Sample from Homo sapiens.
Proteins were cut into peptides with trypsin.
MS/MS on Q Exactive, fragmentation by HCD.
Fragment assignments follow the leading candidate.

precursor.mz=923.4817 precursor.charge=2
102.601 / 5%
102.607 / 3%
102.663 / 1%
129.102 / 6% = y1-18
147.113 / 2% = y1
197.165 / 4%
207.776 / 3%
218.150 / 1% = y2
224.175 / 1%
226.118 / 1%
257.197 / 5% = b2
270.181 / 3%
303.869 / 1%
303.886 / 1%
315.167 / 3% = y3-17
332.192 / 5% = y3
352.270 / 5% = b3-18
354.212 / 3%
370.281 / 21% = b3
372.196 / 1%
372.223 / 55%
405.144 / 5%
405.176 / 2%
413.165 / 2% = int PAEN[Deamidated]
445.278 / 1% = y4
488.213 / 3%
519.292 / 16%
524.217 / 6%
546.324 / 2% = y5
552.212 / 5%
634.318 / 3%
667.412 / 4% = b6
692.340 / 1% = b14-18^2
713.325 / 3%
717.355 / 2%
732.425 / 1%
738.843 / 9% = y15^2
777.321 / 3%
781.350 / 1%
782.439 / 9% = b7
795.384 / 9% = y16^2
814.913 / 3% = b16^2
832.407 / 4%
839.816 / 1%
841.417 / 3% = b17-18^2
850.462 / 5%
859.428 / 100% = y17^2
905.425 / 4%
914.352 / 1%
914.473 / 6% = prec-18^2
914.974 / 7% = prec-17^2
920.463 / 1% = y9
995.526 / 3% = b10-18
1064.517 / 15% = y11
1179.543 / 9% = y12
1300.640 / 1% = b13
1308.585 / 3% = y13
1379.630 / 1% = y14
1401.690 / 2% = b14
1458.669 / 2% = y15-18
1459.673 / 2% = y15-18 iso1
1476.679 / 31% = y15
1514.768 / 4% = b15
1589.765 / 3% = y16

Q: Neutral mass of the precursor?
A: Result 1844.949 Da; calc: (m/z − 1.00728) × 2.

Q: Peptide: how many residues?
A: It contains 18 residues.

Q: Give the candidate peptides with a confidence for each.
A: KKLPAEN[Deamidated]GSSSAETLNAK (secure, 99%)